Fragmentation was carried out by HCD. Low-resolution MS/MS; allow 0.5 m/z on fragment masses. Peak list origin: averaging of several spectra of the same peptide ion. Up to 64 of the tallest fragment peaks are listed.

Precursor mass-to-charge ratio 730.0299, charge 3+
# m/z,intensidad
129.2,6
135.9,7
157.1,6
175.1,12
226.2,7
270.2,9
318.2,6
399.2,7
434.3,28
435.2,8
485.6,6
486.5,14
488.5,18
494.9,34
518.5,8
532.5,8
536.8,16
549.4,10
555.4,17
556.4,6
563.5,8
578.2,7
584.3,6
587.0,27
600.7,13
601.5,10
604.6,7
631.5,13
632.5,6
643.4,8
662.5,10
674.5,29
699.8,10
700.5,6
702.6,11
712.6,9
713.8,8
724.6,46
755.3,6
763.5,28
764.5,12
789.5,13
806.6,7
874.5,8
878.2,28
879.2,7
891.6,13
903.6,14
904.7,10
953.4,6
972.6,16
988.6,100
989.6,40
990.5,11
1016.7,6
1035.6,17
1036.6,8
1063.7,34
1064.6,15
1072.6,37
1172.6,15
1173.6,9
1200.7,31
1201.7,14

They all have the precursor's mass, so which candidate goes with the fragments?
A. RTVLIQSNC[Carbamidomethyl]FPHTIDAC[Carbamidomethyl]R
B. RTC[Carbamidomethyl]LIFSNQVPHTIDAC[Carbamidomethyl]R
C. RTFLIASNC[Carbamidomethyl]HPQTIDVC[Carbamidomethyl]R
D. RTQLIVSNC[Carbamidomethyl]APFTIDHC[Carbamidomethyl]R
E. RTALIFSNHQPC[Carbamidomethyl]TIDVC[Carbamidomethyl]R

It is C, RTFLIASNC[Carbamidomethyl]HPQTIDVC[Carbamidomethyl]R. b and y ion matches: 7 for A, 7 for B, 24 for C, 7 for D and 15 for E.

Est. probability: 99%
Annotated peaks: 129.2: a1+, 157.1: y1-H2O+, 175.1: y1+, 318.2: y2-NH3+, 434.3: y3+, 435.2: y3+ isotope, 494.9: y8++, 518.5: b4+, 532.5: b9++, 549.4: y4+, 563.5: y9++, 600.7: b10++, 631.5: b5+, 632.5: b5+ isotope, 643.4: y10++, 662.5: y5+, 674.5: a6+, 700.5: y11++, 702.6: b6+, 763.5: y6+, 764.5: y6+ isotope, 789.5: b7+, 874.5: y7-NH3+, 878.2: b15++, 891.6: y7+, 903.6: b8+, 904.7: b8+ isotope, 988.6: y8+, 989.6: y8+ isotope, 1016.7: y17++, 1063.7: b9+, 1064.6: b9+ isotope, 1200.7: b10+, 1201.7: b10+ isotope